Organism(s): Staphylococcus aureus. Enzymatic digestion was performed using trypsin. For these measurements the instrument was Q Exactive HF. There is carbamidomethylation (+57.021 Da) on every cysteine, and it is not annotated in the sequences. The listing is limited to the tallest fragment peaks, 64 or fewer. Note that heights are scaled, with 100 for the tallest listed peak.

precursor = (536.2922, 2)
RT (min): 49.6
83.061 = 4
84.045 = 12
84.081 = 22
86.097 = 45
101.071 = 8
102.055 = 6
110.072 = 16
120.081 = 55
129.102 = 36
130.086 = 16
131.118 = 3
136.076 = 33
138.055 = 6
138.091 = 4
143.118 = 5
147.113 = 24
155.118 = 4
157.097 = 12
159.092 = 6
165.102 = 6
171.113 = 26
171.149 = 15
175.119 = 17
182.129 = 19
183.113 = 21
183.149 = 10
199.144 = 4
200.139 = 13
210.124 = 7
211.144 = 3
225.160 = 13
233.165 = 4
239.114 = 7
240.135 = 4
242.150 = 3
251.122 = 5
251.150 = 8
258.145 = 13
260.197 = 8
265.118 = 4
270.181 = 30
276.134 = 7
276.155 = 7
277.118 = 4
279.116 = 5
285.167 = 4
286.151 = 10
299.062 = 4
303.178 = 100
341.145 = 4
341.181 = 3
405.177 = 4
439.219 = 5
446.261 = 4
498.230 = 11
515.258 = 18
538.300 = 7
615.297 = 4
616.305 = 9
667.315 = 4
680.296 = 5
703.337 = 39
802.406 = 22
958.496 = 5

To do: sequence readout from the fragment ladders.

The precursor at m/z 536.2922 with charge 2+ has a neutral mass of 1070.570 Da.

We read the y series from the C-terminus, starting from water plus a proton (19.018):
y1 175.119: +156.101 = R
y2 303.178: +128.059 = Q
y4 515.258: +212.080 = possibly D + P (order not shown)
y5 616.305: +101.047 = T
y6 703.337: +87.032 = S
y7 802.406: +99.069 = V
y(n) 958.496: +156.090 = possibly R, or G + V (order not shown)
Delta (MH+ - last y): 113.08 = L/I

b series from the N-terminal end, starting value H+ (1.007):
b2 171.113: +170.106 = possibly A + V, or G + L/I (order not shown)
b3 270.181: +99.068 = V

Joining the ladders at b 171.113 and y 958.496: 57.02 = G

Combined: LGVVST(212.080 Da)QR. These steps give only the mass of each gap. Leu and Ile weigh the same, so both are written L.

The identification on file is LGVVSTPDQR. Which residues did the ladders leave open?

Gap 212.080 -> PD (212.080)
Total: 1070.572 Da calculated, 1070.570 Da from the precursor.

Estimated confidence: almost certain
Ions assigned: y1 (175.12) | y2 (303.18) | y4 (515.26) | y5 (616.31) | y6 (703.34) | y7 (802.41) | y9 (958.50) | b2 (171.11) | b3 (270.18) | y2-H2O (285.17) | y2-NH3 (286.15) | y4-NH3 (498.23) | a2 (143.12) | int. PDQ (341.15) | immonium Q-NH3 (84.05) | immonium L/I (86.10) | immonium Q (101.07)